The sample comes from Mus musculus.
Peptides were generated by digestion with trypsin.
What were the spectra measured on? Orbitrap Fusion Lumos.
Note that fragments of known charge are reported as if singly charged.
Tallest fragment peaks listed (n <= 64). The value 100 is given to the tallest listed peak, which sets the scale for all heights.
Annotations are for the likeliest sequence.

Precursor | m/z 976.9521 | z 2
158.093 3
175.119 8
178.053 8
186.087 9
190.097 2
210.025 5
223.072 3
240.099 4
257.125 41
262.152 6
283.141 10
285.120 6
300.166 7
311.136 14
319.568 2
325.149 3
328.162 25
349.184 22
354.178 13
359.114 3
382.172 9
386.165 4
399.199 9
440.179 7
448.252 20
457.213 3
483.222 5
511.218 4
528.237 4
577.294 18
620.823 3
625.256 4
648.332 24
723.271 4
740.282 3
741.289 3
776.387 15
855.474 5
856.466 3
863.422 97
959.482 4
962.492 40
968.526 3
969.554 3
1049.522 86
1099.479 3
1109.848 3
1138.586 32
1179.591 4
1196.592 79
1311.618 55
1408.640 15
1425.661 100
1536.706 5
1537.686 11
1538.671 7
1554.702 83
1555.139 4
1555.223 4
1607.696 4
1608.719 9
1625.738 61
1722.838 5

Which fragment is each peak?
y1 +R = 175.119, y2 +S = 262.152, y3 +S = 349.184, y4 +V = 448.252, y5 +E = 577.294, y6 +A = 648.332, y7 +Q = 776.387, y8 +S = 863.422, y9 +V = 962.492, y10 +S = 1049.522, y11 +F = 1196.592, y12 +D = 1311.618, y13 +N = 1425.661, y14 +E = 1554.702, y15 +A = 1625.738, b3 +AAN = 257.125, b4 +A = 328.162, b5 +A = 399.199, b6 +E = 528.237, y1-NH3 = 158.093, y13-NH3 = 1408.640, y14-H2O = 1536.706, y14-NH3 = 1537.686, y15-NH3 = 1608.719, b3-NH3 = 240.099, b4-NH3 = 311.136, b5-NH3 = 382.172, b6-NH3 = 511.218, b7-NH3 = 625.256, b8-NH3 = 740.282, a4 = 300.166, internal AN = 186.087, internal NAAE = 386.165

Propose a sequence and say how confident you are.
AANAAENDFSVSQAEVSSR (confident)

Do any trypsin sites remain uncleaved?
There are none.